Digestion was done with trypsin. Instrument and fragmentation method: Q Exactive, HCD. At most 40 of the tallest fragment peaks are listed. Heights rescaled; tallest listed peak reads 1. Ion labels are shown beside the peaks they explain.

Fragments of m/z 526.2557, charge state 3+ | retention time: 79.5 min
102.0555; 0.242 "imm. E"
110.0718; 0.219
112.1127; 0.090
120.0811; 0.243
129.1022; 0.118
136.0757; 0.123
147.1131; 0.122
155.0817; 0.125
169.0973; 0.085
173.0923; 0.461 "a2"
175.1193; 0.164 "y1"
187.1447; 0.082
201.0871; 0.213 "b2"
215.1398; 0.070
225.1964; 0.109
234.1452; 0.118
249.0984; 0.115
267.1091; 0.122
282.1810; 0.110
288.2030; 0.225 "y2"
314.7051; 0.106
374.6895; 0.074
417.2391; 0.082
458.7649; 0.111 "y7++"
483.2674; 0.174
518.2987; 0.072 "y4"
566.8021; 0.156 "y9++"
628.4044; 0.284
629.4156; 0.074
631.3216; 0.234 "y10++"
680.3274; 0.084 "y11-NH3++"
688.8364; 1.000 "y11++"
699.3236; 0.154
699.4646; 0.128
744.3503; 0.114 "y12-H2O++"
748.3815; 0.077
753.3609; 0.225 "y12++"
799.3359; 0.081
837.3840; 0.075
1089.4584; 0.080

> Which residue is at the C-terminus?
Residue: arginine (R).

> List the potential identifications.
AEDETDRLETELR
Certainty: very high, 99%

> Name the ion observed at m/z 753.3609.
The ion y12++ gives the peak at m/z 753.3609; it corresponds to the last 12 residues (EDETDRLETELR), charge 2+.

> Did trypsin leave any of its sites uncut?
1 altogether: after R7.

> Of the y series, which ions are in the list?
y1, y2, y4, y7, y9, y10, y11 and y12.

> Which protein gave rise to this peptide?
GRIP and coiled-coil domain-containing protein 1 (GCC1, A0A8V0XS87, Gallus gallus), residues 221 to 233.